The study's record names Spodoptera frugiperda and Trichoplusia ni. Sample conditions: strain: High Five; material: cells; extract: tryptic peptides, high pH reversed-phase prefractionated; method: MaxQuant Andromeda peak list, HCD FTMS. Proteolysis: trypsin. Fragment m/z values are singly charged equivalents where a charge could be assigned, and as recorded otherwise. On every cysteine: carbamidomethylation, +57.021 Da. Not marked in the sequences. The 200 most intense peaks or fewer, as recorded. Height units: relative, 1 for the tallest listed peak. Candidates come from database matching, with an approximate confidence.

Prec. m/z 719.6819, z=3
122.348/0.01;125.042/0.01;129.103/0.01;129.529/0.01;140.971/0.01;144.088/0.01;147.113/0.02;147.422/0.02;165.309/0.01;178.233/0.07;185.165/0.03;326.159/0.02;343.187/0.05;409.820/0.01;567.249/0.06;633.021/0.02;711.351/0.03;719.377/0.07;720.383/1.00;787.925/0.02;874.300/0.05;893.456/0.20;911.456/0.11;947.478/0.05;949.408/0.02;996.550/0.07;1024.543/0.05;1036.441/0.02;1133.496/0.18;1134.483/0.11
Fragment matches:
147.113 → y1+
949.408 → y8+
1036.441 → y9+
1133.496 → y10+
567.249 → y10++
711.351 → b6+
911.456 → b8+
1024.543 → b9+
129.103 → y1-H2O+
893.456 → b8-H2O+
996.550 → a9+
Peptide: VRNPDELSIPSDSENEDLK
Posterior probability: 90%
Elemental formula: C89H145N25O37; Monoisotopic mass: 2156.0233 Da; Precursor error: +0.3 ppm; Explained intensity: 33%; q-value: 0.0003; Observed mass: 2156.024 Da; Stretches of unproven order: V1-E6, L7-S8, D12-L18